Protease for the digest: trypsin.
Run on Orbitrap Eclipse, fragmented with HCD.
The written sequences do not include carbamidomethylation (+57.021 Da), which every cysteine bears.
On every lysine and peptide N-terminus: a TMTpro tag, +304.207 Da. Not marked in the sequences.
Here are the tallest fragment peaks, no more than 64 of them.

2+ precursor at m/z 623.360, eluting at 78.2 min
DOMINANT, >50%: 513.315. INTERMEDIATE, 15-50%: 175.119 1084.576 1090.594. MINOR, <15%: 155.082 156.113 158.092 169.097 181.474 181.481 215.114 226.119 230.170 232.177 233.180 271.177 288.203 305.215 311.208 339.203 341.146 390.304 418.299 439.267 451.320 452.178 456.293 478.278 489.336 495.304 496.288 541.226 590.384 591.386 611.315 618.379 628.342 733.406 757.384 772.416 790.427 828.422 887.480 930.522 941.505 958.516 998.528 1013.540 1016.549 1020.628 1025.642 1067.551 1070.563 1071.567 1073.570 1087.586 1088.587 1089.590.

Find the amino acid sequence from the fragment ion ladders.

A neutral mass of 1244.705 Da follows from the precursor at m/z 623.360 with charge 2+.

y series, read from the C-terminus, beginning at water plus a proton (19.018):
y1 175.119: +156.101 = R
y2 288.203: +113.084 = L/I
y4 456.293: +168.090 = a mass that would fit A + P
y5 513.315: +57.022 = G
y6 628.342: +115.027 = D
y7 757.384: +129.042 = E
y8 828.422: +71.038 = A
Last y ion to whole peptide (MH+): 417.29 = L/I with the terminal +304.21

b fragments, read from the N-terminus, starting with one proton (1.007):
b1 418.299: +417.292 = L/I with the terminal +304.21
b2 489.336: +71.037 = A
b3 618.379: +129.043 = E
b4 733.406: +115.027 = D
b5 790.427: +57.021 = G
b6 887.480: +97.053 = P
b7 958.516: +71.036 = A
Last b -> MH+ - H2O (whole peptide): 269.19 = a mass that would fit L/I + R

Calculated mass 1244.705 Da; matched peptide LAEDGPAIR. Note that the steps do not separate L from I.

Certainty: confident, 99%
Peak assignments: 155.08 int. GP | 158.09 y1-NH3 | 169.10 int. PA | 175.12 y1 | 226.12 int. GPA | 271.18 y2-NH3 | 288.20 y2 | 305.22 intact tag | 339.20 int. GPAI | 341.15 int. DGPA | 390.30 a1 | 418.30 b1 | 439.27 y4-NH3 | 456.29 y4 | 489.34 b2 | 496.29 y5-NH3 | 513.32 y5 | 590.38 a3 | 611.32 y6-NH3 | 618.38 b3 | 628.34 y6 | 733.41 b4 | 757.38 y7 | 772.42 b5-H2O | 790.43 b5 | 828.42 y8 | 887.48 b6 | 930.52 a7 | 958.52 b7